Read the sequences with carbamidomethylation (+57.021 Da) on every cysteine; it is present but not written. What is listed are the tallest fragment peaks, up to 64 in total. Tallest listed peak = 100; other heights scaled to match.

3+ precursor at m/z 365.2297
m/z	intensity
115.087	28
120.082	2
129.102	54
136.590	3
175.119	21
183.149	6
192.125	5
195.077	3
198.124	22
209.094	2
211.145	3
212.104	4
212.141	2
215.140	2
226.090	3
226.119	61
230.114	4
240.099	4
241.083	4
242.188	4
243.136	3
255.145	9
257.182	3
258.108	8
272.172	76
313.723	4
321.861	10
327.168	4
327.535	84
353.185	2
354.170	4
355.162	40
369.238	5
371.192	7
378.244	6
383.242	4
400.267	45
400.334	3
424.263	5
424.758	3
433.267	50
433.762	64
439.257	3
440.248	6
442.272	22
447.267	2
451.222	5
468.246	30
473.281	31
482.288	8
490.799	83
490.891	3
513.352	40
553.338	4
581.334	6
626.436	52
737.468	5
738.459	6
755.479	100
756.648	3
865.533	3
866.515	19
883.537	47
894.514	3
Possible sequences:
1. LPQELLKPR, confident
Chemical formula: C50H88N14O13; Theoretical neutral mass: 1092.6655 Da; From protein: Laminin subunit alpha-3 (LAMA3, Q16787); Position in protein: 3001-3009; Taxon: Homo sapiens; Neutral mass: 1092.667 Da; Order taken from the database: none
Annotation:
175.119  y1
272.172  y2
136.590  y2(2+)
400.267  y3
513.352  y4
257.182  y4(2+)
626.436  y5
313.723  y5(2+)
755.479  y6
378.244  y6(2+)
883.537  y7
442.272  y7(2+)
490.799  y8(2+)
327.535  y8(3+)
211.145  b2
468.246  b4
581.334  b5
255.145  y2-NH3
383.242  y3-NH3
192.125  y3-NH3(2+)
737.468  y6-H2O
738.459  y6-NH3
369.238  y6-H2O(2+)
865.533  y7-H2O
866.515  y7-NH3
433.267  y7-H2O(2+)
433.762  y7-NH3(2+)
482.288  y8-NH3(2+)
451.222  b4-NH3
183.149  a2
440.248  a4
553.338  a5
198.124  int. PQ-CO
215.140  int. EL-CO
226.119  int. PQ
230.114  int. QE-CO
240.099  int. QE-H2O
242.188  int. LK
243.136  int. EL
258.108  int. QE
353.185  int. QEL-H2O
355.162  int. PQE
371.192  int. QEL

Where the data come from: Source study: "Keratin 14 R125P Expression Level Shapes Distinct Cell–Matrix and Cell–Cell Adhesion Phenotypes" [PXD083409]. Sample origin: Homo sapiens. Protease: trypsin. Instrument used: Q Exactive HF.